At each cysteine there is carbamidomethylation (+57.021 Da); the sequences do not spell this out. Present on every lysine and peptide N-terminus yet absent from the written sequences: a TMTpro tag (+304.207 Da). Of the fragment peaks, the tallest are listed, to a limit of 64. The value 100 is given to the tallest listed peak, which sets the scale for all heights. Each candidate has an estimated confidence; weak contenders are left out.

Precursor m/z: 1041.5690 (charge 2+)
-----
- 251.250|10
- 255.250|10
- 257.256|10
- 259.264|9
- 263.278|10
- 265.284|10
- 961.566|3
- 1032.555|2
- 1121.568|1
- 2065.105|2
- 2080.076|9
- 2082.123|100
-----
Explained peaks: y6 961.566, b8 1121.568, p-H2O++ 1032.555, p 2082.123
Ranking: {"DVETDSVAPGENLK": "tentative"}
Observed mass: 2081.123 Da

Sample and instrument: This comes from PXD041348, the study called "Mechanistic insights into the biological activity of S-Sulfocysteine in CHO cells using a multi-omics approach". The sample derives from Cricetulus griseus. Proteolytic enzyme: trypsin. MS/MS acquired on timsTOF Pro.